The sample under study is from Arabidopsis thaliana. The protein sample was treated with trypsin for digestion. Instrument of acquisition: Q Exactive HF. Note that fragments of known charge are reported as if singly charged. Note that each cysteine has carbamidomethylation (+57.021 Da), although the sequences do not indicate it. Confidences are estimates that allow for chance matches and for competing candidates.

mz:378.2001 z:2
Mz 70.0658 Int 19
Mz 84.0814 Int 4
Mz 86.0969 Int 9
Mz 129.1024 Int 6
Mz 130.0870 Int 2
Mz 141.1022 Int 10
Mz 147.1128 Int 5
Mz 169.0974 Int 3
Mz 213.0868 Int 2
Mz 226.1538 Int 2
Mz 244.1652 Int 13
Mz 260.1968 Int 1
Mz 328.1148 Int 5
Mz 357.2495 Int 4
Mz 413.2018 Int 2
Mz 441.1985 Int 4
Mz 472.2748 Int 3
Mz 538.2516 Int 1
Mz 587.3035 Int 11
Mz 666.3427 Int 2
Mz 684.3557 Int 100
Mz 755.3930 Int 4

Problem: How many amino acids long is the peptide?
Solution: 7 residues long.

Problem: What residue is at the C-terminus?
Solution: The residue is lysine (K).

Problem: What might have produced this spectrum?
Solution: APDDLPK
P(correct): 99%

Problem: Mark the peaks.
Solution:
70.0658 immonium P
84.0814 immonium K-NH3
86.0969 immonium L/I
129.1024 y1-H2O
130.0870 y1-NH3
141.1022 a2
147.1128 y1
169.0974 b2
213.0868 internal-PD
226.1538 y2-H2O
244.1652 y2
328.1148 internal-PDD
357.2495 y3
441.1985 internal-PDDL
472.2748 y4
538.2516 internal-PDDLP
587.3035 y5
666.3427 y6-H2O
684.3557 y6
755.3930 p

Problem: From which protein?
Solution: Protein TOPLESS (TPL, Q94AI7), residues 340 to 346 (not unique: other genes encoding it, 7).

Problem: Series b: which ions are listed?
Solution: b2.

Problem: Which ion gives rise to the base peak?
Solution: The signal at m/z 684.3557 is annotated y6: the last 6 residues (PDDLPK), charge 1+.